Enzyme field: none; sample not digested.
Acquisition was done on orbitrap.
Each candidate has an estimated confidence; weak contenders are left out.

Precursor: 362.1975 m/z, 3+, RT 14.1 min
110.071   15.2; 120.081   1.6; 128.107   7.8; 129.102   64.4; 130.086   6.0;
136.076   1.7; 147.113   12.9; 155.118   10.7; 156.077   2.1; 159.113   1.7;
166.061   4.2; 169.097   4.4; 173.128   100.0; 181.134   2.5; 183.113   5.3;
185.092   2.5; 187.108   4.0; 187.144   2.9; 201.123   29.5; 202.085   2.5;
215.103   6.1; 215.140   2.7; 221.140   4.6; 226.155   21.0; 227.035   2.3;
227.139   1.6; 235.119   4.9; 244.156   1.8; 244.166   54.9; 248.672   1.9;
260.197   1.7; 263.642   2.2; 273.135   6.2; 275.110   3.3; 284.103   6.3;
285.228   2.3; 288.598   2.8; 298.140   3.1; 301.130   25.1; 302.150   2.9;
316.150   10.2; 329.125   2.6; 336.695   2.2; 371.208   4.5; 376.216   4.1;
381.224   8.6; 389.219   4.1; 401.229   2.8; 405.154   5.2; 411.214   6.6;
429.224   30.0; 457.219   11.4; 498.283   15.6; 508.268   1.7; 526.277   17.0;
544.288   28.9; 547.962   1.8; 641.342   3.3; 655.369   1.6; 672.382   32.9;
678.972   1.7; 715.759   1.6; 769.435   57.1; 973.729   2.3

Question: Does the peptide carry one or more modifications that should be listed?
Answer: Modifications to report: none.

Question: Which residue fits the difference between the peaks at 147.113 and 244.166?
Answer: Gap 97.053: proline (P), residue mass 97.053.

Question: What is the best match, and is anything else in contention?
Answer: TVDPKYHPK - 0.99

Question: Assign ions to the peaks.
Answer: 110.07 -> Imm-H | 129.10 -> y1-18 | 130.09 -> y1-17 | 136.08 -> Imm-Y | 147.11 -> y1 | 173.13 -> a2 | 183.11 -> b2-18 | 187.11 -> VD-28 internal | 201.12 -> b2 | 215.10 -> VD internal | 226.16 -> y2-18 | 227.14 -> y2-17 | 235.12 -> HP internal | 244.17 -> y2 | 273.14 -> YH-28 internal | 298.14 -> b3-18 | 301.13 -> YH internal | 316.15 -> b3 | 336.70 -> y5^2 | 381.22 -> y3 | 389.22 -> PKY internal | 429.22 -> KYH internal | 526.28 -> y4-18 | 544.29 -> y4 | 672.38 -> y5 | 769.44 -> y6

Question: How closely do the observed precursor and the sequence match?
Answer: Calculated m/z 362.1977 implies an error of -0.6 ppm.

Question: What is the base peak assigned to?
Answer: The annotation at m/z 173.128 is a2, which stands for the first 2 residues (TV), charge 1+, minus CO.